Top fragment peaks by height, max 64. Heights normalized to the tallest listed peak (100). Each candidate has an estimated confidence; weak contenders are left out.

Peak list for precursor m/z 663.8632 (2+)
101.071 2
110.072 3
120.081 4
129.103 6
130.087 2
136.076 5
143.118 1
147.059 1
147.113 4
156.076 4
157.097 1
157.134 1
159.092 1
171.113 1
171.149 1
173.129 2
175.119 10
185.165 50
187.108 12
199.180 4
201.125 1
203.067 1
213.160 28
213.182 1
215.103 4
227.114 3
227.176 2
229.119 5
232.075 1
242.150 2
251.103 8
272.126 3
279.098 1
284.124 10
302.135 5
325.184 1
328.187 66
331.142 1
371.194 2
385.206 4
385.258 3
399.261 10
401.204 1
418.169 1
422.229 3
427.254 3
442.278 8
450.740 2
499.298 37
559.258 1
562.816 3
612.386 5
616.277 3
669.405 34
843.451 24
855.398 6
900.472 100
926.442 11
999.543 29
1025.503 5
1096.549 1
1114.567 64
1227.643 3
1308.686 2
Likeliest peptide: VLDVGC(pam)GIGGPLR, good
Chemical formula: C57H99N17O17S; Calculated mass: 1325.7126 Da; Precursor mass error: -0.5 ppm; Backbone bonds with an ion: 11 of 12; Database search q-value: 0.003; Residues whose order the peaks leave open: P11-L12
Peak labels:
101.071 2 unknown
110.072 3 unknown
120.081 4 unknown
129.103 6 VG-CO internal
130.087 2 unknown
136.076 5 unknown
143.118 1 GI-CO internal
147.059 1 unknown
147.113 4 unknown
156.076 4 unknown
157.097 1 VG internal
157.134 1 unknown
159.092 1 unknown
171.113 1 GI internal
171.149 1 unknown
173.129 2 unknown
175.119 10 y1
185.165 50 a2
187.108 12 DV-CO internal
199.180 4 unknown
201.125 1 LD-CO internal
203.067 1 unknown
213.160 28 b2
213.182 1 unknown
215.103 4 DV internal
227.114 3 unknown
227.176 2 unknown
229.119 5 LD internal
232.075 1 GC(pam) internal
242.150 2 unknown
251.103 8 unknown
272.126 3 DVG internal
279.098 1 unknown
284.124 10 unknown
302.135 5 unknown
325.184 1 IGGP internal
328.187 66 b3
331.142 1 VGC(pam) internal
371.194 2 unknown
385.206 4 LDVG internal
385.258 3 y3
399.261 10 a4
401.204 1 unknown
418.169 1 unknown
422.229 3 y8²⁺
427.254 3 b4
442.278 8 y4
450.740 2 y9²⁺
499.298 37 y5
559.258 1 unknown
562.816 3 unknown
612.386 5 y6
616.277 3 unknown
669.405 34 y7
843.451 24 y8
855.398 6 unknown
900.472 100 y9
926.442 11 unknown
999.543 29 y10
1025.503 5 unknown
1096.549 1 y11-H2O
1114.567 64 y11
1227.643 3 y12
1308.686 2 unknown

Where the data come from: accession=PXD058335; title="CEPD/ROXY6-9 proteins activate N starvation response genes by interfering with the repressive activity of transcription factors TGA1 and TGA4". The sample under study is from Arabidopsis thaliana. Sample conditions: strain: Col-0; material: root; treatment: biotin 150 µM, 1 h; extract: streptavidin pull-down of biotinylated proteins. Proteolysis: trypsin. The instrument used was Q Exactive HF. Fragment peaks have been charge-reduced to 1+ wherever their charge could be determined.